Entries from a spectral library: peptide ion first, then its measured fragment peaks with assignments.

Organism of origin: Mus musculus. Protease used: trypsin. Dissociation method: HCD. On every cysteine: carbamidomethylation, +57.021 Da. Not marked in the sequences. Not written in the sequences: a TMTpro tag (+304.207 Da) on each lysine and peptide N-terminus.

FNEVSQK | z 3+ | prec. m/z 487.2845
110.0712 46.3
120.0807 21.7 (imm(F))
136.0756 3.8
139.0865 25.3
140.0817 3.5
142.0862 3.4
157.0971 15.8
167.0815 56.9
167.0927 3.7
169.0971 3.3
169.1334 4.5
175.1189 3.2
181.0609 3.2
185.0920 43.1
187.1441 19.3
195.0875 4.7
215.1391 10.2
216.0980 5.7 (SQ internal)
230.1702 12.9
233.1799 10.1
253.0931 3.3
254.1497 3.5
281.1878 7.5
281.6791 6.3 (y2-NH3++)
283.6660 3.3
294.6933 3.7
301.6771 4.5
305.2142 23.5 (cleaved tag)
323.2248 35.4
325.1975 3.3 (y3-NH3++)
339.6744 5.8
366.2061 7.6
378.2672 6.9
388.2880 7.8
404.2833 9.2
424.2431 4.7
424.2888 3.2 (a1)
433.2746 6.4
450.3164 4.5
451.3200 86.5 (y1)
452.2827 23.7 (b1)
469.3090 3.1
517.3672 13.5
538.3528 3.4
552.3680 9.5
562.3518 19.4 (y2-NH3)
564.3134 3.6
564.4036 5.3
566.3256 48.3 (b2)
579.3784 15.0 (y2)
588.3794 4.3
589.3604 7.6
649.3833 5.2 (y3-NH3)
664.8713 5.8
666.4106 49.5 (y3)
667.3726 20.9 (a3)
694.3650 4.9
695.3682 100.0 (b3)
708.4030 5.4
720.4036 6.9
722.3835 3.2
757.4537 3.9
758.4585 4.1
794.4368 8.2 (b4)
P(correct): 0.99

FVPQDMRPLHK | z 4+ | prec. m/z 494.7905
120.0808 7.3 (imm(F))
198.1237 2.9 (PQ-CO internal)
212.6475 2.4
226.1186 8.3 (PQ internal)
230.1703 1.8
232.1769 1.6
233.1801 2.1
294.6931 8.0 (y2++)
304.1791 1.3
305.2143 13.0 (cleaved tag)
341.1456 4.3 (PQD internal)
362.5573 6.4 (y6+++)
388.2880 3.9
399.7609 1.4 (y4++)
424.2880 13.9 (a1)
437.9117 1.4
451.2806 3.2
451.3201 20.7 (y1)
452.2826 100.0 (b1)
464.2578 6.1
470.2621 5.1
470.2915 1.3
474.2477 1.4
475.9370 32.2 (y9+++)
477.8122 2.1 (y5++)
497.2513 2.1
498.2857 2.5 (MRPL internal)
523.3567 9.8 (a2)
543.3324 30.6 (y6++)
550.3488 1.9
551.3511 69.6 (b2)
588.3798 3.8 (y2)
589.8195 1.3 (b7++)
592.3315 1.4 (y7-NH3++)
600.8458 38.5 (y7++)
606.0070 2.9
607.6782 1.3
628.2878 2.1 (PQDMR internal)
632.8345 1.5
633.3334 2.8
635.3428 1.7
655.8687 2.1 (y8-H2O++)
656.3621 12.8 (y8-NH3++)
664.8749 31.8 (y8++)
670.3638 1.4
680.8900 6.5
694.8877 12.1 (b9++)
704.8906 4.1 (y9-NH3++)
713.4012 63.9 (y9++)
762.9359 1.9 (y10++)
763.4365 2.3 (y10++ isotope)
798.5155 4.8 (y4)
838.4246 1.9
891.4896 5.3 (b5)
924.5214 1.7
925.5224 3.6
975.4834 1.6
1039.5483 2.1
1040.5496 3.4
1151.5828 1.7
1168.6080 2.7
1264.6605 3.6
1265.6625 7.3
1271.6768 1.6
P(correct): 0.99

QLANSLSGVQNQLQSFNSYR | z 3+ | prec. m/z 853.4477
120.0807 7.9 (imm(F))
175.1188 29.7 (y1)
184.0715 11.4 (NS-H2O internal)
202.0819 7.5 (NS internal)
225.0981 8.8
226.0820 19.1
243.1087 26.0 (QN internal)
270.1449 7.7
309.2006 9.5
321.1556 7.3 (y2-NH3)
337.1139 7.4
338.1819 15.4 (y2)
354.1407 15.8
366.2225 7.3
371.1673 9.6 (QNQ internal)
400.7329 40.7
404.2823 6.5
409.7382 39.1
425.2141 23.4 (y3)
433.2730 61.1 (b1)
457.2756 17.8
466.2794 5.8
500.7914 7.6
522.2291 6.4 (y4-NH3)
529.3022 6.5
539.2563 26.5 (y4)
546.3571 57.6 (b2)
602.3844 5.9
617.3941 66.0 (b3)
683.8278 6.8 (y11-H2O++)
686.3252 21.5 (y5)
731.4368 56.5 (b4)
756.3304 6.3 (y6-NH3)
772.9208 15.1
773.3577 100.0 (y6)
790.4736 6.8 (a5)
800.4583 44.5 (b5-H2O)
818.4690 74.9 (b5)
829.4632 7.0
883.4057 9.8 (y7-H2O)
884.3898 18.5 (y7-NH3)
901.4155 98.3 (y7)
903.5595 10.3 (a6)
913.5434 17.5 (b6-H2O)
931.5523 43.8 (b6)
997.4745 6.9 (y8-NH3)
1000.5718 9.3 (b7-H2O)
1014.4990 80.4 (y8)
1018.5853 36.0 (b7)
1057.5947 15.3 (b8-H2O)
1075.6058 53.4 (b8)
1125.5337 12.6 (y9-NH3)
1142.5574 30.6 (y9)
1146.6816 8.2 (a9)
1174.6748 42.8 (b9)
1239.5767 13.7 (y10-NH3)
1256.6022 61.0 (y10)
1302.7361 15.8 (b10)
1350.6140 6.6
1367.6342 29.1 (y11-NH3)
1384.6614 56.0 (y11)
1540.7506 12.9 (y13)
1610.7599 9.4 (y14-NH3)
1627.7838 23.3 (y14)
P(correct): 0.99

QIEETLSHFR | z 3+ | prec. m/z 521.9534
120.0807 4.4 (imm(F))
175.1189 16.3 (y1)
185.0919 3.6
187.1440 8.9 (TL-CO internal)
195.0763 3.5
203.1426 4.8
213.0869 6.4
215.1390 3.8 (TL internal)
217.1400 3.9
225.0981 6.4 (SH internal)
230.1268 11.2 (y3++)
241.0818 8.3 (EE-H2O internal)
243.1340 4.5 (IE internal)
251.1716 3.5
255.1452 3.2
259.0924 8.2 (EE internal)
273.6427 12.2 (y4++)
305.2141 5.1 (cleaved tag)
322.1872 18.6 (y2)
322.2406 6.5
330.1848 7.2 (y5++)
335.2248 3.3
338.2034 7.9
342.1293 3.1
380.7086 9.5 (y6++)
402.7248 3.1
405.2776 6.3 (a1)
432.2704 5.5
433.2730 100.0 (b1)
436.2248 8.6 (y7-H2O++)
442.2196 3.5 (y3-NH3)
444.2434 5.3
445.2300 3.7 (y7++)
451.3207 3.6
453.2490 6.1
459.2464 23.5 (y3)
491.7407 3.1
500.7458 4.6 (y8-H2O++)
501.3359 5.5
515.9495 11.6 (precursor-H2O+++)
518.3627 6.2 (a2)
529.2504 3.8 (y4-NH3)
529.3306 3.8 (b2-NH3)
545.3538 4.1
546.2783 90.2 (y4)
546.3569 71.6 (b2)
548.3727 6.9
648.4041 9.7
659.3619 52.1 (y5)
675.3998 54.5 (b3)
742.3995 3.4 (y6-H2O)
760.4097 55.4 (y6)
776.4479 3.9 (a4)
804.4423 37.7 (b4)
871.4419 12.9 (y7-H2O)
887.4792 15.4 (b5-H2O)
889.4523 57.5 (y7)
905.4901 25.7 (b5)
982.4744 5.3
1000.4838 10.0 (y8-H2O)
1018.4947 25.4 (y8)
1018.5755 3.7 (b6)
1105.6055 3.5 (b7)
1131.5780 5.6 (y9)
P(correct): 0.99